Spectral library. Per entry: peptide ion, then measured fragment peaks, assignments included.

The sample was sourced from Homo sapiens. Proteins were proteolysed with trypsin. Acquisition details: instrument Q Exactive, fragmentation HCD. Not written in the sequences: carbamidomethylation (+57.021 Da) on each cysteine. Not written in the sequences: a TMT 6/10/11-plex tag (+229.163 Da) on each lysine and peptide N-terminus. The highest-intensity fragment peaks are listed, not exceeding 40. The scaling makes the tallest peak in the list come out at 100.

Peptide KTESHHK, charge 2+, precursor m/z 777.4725
110.072 ... 10 (imm H)
138.055 ... 5
159.133 ... 5
175.157 ... 4
188.160 ... 5
194.366 ... 19
194.429 ... 16
194.493 ... 6
230.170 ... 76 (intact tag)
376.276 ... 51 (y1)
513.335 ... 47 (y2)
575.847 ... 5
587.427 ... 21 (b1)
598.846 ... 12
650.390 ... 11 (y3)
662.867 ... 7
668.382 ... 11
698.409 ... 12
698.907 ... 19
722.402 ... 10
726.081 ... 5
737.418 ... 18 (y4)
755.459 ... 4
768.473 ... 20 (p-18^2+)
768.964 ... 11 (p-17^2+)
817.525 ... 19 (b3)
904.548 ... 12 (b4)
967.526 ... 19 (y6)
1013.621 ... 23 (a5)
1023.587 ... 5 (b5-18)
1041.608 ... 31 (b5)
1150.676 ... 6 (a6)
1178.678 ... 20 (b6)
1196.672 ... 14
1324.754 ... 14
1378.799 ... 9
1381.768 ... 4
1395.808 ... 47
1396.817 ... 100
1400.811 ... 16
Estimated confidence: near certain, 98%